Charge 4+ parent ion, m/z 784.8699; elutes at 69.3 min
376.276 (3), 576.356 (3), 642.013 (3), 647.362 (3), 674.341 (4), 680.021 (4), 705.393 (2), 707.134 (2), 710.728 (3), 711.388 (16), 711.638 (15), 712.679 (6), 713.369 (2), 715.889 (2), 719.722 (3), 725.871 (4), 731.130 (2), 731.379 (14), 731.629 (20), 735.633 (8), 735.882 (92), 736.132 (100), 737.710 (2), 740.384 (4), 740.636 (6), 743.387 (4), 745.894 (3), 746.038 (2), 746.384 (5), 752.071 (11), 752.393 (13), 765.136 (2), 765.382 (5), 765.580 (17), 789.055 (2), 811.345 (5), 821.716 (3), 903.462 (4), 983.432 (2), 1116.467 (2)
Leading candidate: [TMT6plex]-S[Phospho]LGEDNK[TMT6plex]S[Phospho]VK[TMT6plex]DDES[Phospho]EAEK[TMT6plex]
ID confidence: 0.75
Annotation: 376.276 (y1), 576.356 (y3), 674.341 (b11+++), 705.393 (y4), 712.679 (b12+++), 713.369 (b5-H3PO4), 725.871 (b9-H3PO4++), 745.894 (y9-H3PO4++), 811.345 (b5), 903.462 (y6-H3PO4), 983.432 (y6-H2O), 1116.467 (y7)

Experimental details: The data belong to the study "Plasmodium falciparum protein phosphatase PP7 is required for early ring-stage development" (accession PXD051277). The sample derives from Plasmodium falciparum 3D7. Experimental condition: strain: 3D7 DiCre PP7-HA:loxP; material: schizonts (saponin-lysed parasite pellet); medium: RPMI 1640 with Albumax II in human erythrocytes; extract: SMOAC phosphopeptide enrichment, basic reversed-phase fractionation; tmt channels: vehicle (DMSO) vs rapamycin-induced PP7 disruption, 5 each; fraction: fraction 4. Digestion: trypsin. The spectra come from Orbitrap Eclipse, and fragmentation was by CID.